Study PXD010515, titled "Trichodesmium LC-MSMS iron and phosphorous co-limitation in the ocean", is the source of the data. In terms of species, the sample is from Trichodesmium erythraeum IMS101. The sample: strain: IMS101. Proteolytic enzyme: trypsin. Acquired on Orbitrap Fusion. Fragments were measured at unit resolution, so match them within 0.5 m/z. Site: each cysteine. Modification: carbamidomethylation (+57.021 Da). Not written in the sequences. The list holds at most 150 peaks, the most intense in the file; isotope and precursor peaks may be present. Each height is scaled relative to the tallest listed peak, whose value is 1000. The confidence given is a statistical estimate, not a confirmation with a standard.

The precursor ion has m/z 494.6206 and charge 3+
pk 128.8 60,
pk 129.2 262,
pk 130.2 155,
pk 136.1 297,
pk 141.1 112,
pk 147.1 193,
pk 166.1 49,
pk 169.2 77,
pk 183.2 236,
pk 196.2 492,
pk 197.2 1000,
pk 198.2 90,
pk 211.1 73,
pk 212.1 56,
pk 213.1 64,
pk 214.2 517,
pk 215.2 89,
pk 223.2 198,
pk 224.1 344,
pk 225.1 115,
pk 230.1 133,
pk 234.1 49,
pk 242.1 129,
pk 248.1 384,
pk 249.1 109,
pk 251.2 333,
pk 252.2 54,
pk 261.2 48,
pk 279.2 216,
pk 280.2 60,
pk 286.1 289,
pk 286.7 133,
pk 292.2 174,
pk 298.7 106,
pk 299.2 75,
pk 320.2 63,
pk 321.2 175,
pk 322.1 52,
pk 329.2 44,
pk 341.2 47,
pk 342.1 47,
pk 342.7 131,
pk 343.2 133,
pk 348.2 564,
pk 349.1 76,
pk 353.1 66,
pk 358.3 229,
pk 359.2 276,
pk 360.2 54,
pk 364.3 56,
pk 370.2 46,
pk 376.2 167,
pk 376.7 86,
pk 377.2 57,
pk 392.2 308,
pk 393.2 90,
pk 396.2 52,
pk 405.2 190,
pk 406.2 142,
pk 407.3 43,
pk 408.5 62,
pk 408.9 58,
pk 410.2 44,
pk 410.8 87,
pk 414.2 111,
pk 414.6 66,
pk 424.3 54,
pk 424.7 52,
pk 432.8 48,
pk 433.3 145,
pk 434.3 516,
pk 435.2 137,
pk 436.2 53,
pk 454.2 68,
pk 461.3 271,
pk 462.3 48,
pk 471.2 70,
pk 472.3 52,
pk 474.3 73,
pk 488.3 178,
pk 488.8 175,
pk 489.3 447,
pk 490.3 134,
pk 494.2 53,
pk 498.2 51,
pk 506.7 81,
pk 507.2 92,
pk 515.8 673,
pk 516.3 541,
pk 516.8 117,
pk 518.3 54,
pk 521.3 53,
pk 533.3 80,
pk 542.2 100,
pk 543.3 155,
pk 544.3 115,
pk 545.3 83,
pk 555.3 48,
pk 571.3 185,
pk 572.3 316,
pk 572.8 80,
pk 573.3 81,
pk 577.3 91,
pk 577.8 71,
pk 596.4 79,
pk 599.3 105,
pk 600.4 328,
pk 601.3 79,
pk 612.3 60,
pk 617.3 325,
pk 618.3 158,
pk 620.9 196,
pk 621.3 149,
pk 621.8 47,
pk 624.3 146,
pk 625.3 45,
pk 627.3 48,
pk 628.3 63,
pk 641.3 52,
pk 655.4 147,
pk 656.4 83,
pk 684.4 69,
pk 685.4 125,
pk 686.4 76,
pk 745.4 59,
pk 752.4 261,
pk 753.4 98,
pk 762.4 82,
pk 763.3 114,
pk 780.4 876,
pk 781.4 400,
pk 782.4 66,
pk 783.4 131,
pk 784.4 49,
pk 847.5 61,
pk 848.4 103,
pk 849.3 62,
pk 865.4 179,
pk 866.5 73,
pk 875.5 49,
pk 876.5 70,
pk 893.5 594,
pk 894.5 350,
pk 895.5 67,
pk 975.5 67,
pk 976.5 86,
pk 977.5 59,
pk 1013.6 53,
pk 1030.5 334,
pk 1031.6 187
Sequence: QLPIHLYQLQTK
Certainty: 99%
Not ruled out: -
Formula: C69H112N18O18
Matched intensity: 40%
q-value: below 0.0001
Source protein: Proline--tRNA ligase (proS, Q116D3)
Location: 130-141
Residues the ladder does not order: Q1-L2
Explained peaks:
- immonium Y, 136.1
- y1, 147.1
- a2, 214.2
- b2-H2O, 224.1
- y2-H2O, 230.1
- b2, 242.1
- y2, 248.1
- b3-H2O, 321.2
- y3-NH3, 359.2
- y3-NH3+i, 360.2
- y3, 376.2
- b7(2+), 433.3
- b4-H2O, 434.3
- y4-H2O, 471.2
- y4, 489.3
- y4+i, 490.3
- y8(2+), 515.8
- b5-H2O, 571.3
- y9(2+), 572.3
- y5-H2O, 599.3
- y5, 617.3
- y5+i, 618.3
- y10(2+), 620.9
- b6-H2O, 684.4
- y6, 780.4
- y6+i, 781.4
- b7-H2O, 847.5
- b7, 865.4
- b7+i, 866.5
- y7, 893.5
- y7+i, 894.5
- b8-H2O, 975.5
- y8, 1030.5
- y8+i, 1031.6